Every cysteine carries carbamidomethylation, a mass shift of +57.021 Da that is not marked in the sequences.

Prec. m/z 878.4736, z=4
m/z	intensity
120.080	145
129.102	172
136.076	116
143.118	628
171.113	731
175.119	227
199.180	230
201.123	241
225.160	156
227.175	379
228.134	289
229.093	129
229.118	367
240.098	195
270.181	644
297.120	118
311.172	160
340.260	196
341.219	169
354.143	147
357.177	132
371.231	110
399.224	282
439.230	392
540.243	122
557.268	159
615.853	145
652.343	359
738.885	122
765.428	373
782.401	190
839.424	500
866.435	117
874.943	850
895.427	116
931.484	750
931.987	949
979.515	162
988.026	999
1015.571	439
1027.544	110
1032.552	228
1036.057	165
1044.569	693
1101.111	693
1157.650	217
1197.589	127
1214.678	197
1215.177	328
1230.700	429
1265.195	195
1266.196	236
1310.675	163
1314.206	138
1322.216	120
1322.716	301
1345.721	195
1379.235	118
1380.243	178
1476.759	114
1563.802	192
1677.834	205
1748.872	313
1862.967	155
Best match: GIVEQGGLNNTNLLILIANSMDKSHLINVTYR
Chance of being right: 99%
Modifications: none; Calculated mass: 3509.8664 Da; Error: -0.3 ppm; Share of listed intensity explained: 86%; Bond coverage: 23 of 31; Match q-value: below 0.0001; Precursor neutral mass: 3509.865 Da; Order taken from the database: G1-I2, Q5-L8, K23-S24, H25-L26, N28-V29, T30-Y31
Peak identities: [(136.076, "imm Y"), (143.118, "a2"), (171.113, "b2"), (175.119, "y1"), (199.180, "int LL-CO"), (201.123, "int VT"), (227.175, "int LL"), (228.134, "int LN"), (229.093, "int NN"), (229.118, "int VE"), (270.181, "b3"), (340.260, "int LLI"), (341.219, "int NLL"), (357.177, "int VEQ"), (371.231, "a4"), (399.224, "b4"), (439.230, "y3"), (615.853, "y10 2+"), (652.343, "y5"), (738.885, "y12 2+"), (765.428, "y6"), (782.401, "y13 2+"), (839.424, "y14 2+"), (866.435, "y15-NH3 2+"), (874.943, "y15 2+"), (931.484, "y16 2+"), (931.987, "y16 2+ M+1"), (979.515, "y17-NH3 2+"), (988.026, "y17 2+"), (1015.571, "y8"), (1036.057, "y18-NH3 2+"), (1044.569, "y18 2+"), (1101.111, "y19 2+"), (1157.650, "y20 2+"), (1197.589, "b12"), (1214.678, "y21 2+"), (1215.177, "y21 2+ M+1"), (1230.700, "y10"), (1265.195, "y22 2+"), (1310.675, "b13"), (1322.216, "y23 2+"), (1322.716, "y23 2+ M+1"), (1345.721, "y11"), (1379.235, "y24 2+"), (1476.759, "y12"), (1563.802, "y13"), (1677.834, "y14"), (1748.872, "y15")]

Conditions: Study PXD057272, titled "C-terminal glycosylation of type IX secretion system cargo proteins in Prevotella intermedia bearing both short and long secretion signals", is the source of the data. organism=Prevotella intermedia ATCC 25611 = DSM 20706. Sample details: strain: ATCC 25611; medium: brain-heart infusion and tryptic soy broth with hemin, vitamin K and cysteine; time: 24 h growth. Protein cleavage by trypsin. The measurements were made on Orbitrap Fusion Lumos.